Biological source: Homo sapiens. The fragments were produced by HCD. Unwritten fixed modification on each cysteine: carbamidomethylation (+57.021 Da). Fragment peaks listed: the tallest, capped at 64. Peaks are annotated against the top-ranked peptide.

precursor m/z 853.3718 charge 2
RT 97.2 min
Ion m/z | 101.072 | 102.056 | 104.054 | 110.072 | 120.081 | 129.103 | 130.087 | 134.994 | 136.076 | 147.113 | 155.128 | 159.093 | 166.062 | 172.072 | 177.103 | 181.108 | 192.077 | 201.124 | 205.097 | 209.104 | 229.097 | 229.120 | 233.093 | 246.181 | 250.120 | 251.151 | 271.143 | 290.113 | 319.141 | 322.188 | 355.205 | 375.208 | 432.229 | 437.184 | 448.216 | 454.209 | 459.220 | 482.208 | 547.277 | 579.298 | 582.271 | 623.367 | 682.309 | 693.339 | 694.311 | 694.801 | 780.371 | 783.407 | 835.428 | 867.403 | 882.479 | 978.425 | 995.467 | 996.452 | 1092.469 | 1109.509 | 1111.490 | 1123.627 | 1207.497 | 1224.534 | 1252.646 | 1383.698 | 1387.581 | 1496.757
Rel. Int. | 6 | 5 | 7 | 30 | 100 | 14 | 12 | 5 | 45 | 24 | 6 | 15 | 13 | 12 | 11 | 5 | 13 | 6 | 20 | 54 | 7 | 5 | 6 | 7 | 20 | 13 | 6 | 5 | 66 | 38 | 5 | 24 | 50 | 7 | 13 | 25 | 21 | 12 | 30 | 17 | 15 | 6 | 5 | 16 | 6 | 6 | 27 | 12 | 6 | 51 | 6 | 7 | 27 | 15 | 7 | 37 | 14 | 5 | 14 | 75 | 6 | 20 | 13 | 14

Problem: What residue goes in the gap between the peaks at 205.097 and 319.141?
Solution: That is a gap of 114.044, so it matches asparagine (N) (residue mass 114.043).

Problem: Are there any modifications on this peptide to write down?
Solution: Yes, deamidation on N5.

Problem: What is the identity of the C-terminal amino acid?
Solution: Lysine, written K.

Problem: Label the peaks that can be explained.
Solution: y1 +K at 147.113 | y3 +PM at 375.208 | y4 +G at 432.229 | y5 +F at 579.298 | y6 +N at 693.339 | y7 +S at 780.371 | y8 +S at 867.403 | y9 +Q at 995.467 | y10 +N at 1109.509 | y11 +N[Deamidated] at 1224.534 | y12 +Y at 1387.581 | y12^2 at 694.311 | b2 +FG at 205.097 | b3 +N at 319.141 | b4 +Y at 482.208 | y1-18 at 129.103 | y1-17 at 130.087 | y9-17 at 978.425 | y10-17 at 1092.469 | y11-17 at 1207.497 | a2 at 177.103 | a4 at 454.209 | GN internal at 172.072 | imm. Q at 101.072 | imm. M at 104.054 | imm. F at 120.081 | imm. Y at 136.076

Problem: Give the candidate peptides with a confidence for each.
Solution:
- FGNYN[Deamidated]NQSSNFGPMK (confidence 98%)

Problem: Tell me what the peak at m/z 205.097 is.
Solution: The peak at m/z 205.097 is the ion b2, which here means the first 2 residues (FG), charge 1+.

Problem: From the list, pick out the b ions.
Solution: b2, b3 and b4.